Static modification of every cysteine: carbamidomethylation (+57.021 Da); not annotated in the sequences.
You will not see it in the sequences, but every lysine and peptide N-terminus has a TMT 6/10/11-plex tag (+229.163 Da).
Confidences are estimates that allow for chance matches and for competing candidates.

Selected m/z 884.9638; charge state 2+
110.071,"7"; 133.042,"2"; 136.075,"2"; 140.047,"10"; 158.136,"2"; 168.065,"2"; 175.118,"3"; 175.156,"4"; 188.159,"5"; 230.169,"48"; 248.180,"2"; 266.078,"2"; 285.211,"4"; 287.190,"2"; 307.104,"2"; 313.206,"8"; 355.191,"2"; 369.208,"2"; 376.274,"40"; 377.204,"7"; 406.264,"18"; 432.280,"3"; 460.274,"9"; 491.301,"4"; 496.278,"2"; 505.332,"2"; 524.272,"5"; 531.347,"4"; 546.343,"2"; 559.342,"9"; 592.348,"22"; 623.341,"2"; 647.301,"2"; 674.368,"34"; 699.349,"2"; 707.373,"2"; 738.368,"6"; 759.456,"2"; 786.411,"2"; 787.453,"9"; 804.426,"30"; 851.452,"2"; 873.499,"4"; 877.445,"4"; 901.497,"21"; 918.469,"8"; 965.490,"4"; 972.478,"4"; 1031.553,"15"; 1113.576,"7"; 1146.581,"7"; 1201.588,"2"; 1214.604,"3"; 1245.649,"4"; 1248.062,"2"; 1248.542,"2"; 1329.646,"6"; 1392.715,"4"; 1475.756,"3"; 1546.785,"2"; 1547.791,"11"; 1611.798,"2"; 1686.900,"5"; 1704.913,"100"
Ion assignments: y1 +K at 376.274, y2 +D at 491.301, y3 +T at 592.348, y4 +D at 707.373, y5 +P at 804.426, y6 +N at 918.469, y7 +L at 1031.553, y8 +D at 1146.581, y9 +V at 1245.649, y10 +F at 1392.715, b1 +M[+15.9949] at 377.204, b2 +F at 524.272, b3 +V at 623.341, b4 +D at 738.368, b5 +L at 851.452, b6 +N at 965.490, y5-H2O at 786.411, b2-CH4SO at 460.274, b3-CH4SO at 559.342, b4-CH4SO at 674.368, b5-CH4SO at 787.453, b6-CH4SO at 901.497, b8-CH4SO at 1113.576, b10-CH4SO at 1329.646, a2 at 496.278, tag ion at 230.169
Likeliest peptide: M[+15.9949]FVDLNPDTDK
P(correct): 99%
Elemental formula: C72[13C]8H127N15[15N]2O25S
Calculated mass: 1767.9119 Da
Precursor error: +0.7 ppm
Protein: Guanine nucleotide-binding protein subunit alpha (NEMVEDRAFT_v1g242737, A7S470)
Position in protein: 306-316
Residues whose order the peaks leave open: none

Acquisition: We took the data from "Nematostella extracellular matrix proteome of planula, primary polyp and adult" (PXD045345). Material from Nematostella vectensis was analysed. The sample: material: decellularized mesoglea (extracellular matrix). Peptides were produced with trypsin as the protease. The mass spectrometer used for acquisition was Q Exactive.